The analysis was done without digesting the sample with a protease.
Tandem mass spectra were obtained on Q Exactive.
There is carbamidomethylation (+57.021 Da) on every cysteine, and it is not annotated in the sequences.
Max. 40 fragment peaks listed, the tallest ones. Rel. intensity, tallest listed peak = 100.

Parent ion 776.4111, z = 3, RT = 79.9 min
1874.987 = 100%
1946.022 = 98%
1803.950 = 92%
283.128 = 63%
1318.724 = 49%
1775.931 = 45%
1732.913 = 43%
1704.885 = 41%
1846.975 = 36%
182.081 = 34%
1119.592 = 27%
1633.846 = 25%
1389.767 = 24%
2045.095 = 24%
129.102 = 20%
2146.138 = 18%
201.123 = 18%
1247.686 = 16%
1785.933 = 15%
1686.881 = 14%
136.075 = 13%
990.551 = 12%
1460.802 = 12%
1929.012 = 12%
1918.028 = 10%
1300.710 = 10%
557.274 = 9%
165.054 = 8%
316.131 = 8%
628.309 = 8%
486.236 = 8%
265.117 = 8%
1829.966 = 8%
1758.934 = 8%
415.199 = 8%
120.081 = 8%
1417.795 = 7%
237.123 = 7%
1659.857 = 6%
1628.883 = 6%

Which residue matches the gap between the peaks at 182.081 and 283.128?
Delta = 101.047; match: threonine (T) (residue mass 101.048).

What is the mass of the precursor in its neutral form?
The m/z less the proton mass (1.00728), all multiplied by 3, is 2326.211 Da.

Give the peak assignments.
y1 +Y = 182.081 | y2 +T = 283.128 | b8 = 990.551 | b9 +E = 1119.592 | b10 +K = 1247.686 | b11 +A = 1318.724 | b14 +PSM = 1633.846 | b15 +V = 1732.913 | b16 +A = 1803.950 | b17 +A = 1874.987 | b18 +A = 1946.022 | b19 +V = 2045.095 | b20 +T = 2146.138 | y2-H2O = 265.117 | b11-H2O = 1300.710 | b16-H2O = 1785.933 | b18-NH3 = 1929.012 | a18 = 1918.028 | internal VT = 201.123 | internal PSM = 316.131 | internal PSMV = 415.199 | internal PSMVA = 486.236 | internal PSMVAA = 557.274 | imm F = 120.081 | imm Y = 136.075

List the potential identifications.
(+42.01)-AKFIRNFAEKAPSMVAAAVTY
Estimated confidence: very strong
Other candidates: none

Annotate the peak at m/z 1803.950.
The ion observed at m/z 1803.950 is b16. It represents the first 16 residues (AKFIRNFAEKAPSMVA), charge 1+.

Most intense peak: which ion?
m/z 1874.987 is labelled b17, which refers to the first 17 residues (AKFIRNFAEKAPSMVAA), charge 1+.

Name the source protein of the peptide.
ATP synthase F(0) complex subunit g, mitochondrial (Atp5mg, Q9CPQ8), residues 2 to 22.

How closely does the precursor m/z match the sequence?
The theoretical m/z is 776.4121, which gives an error of -1.2 ppm.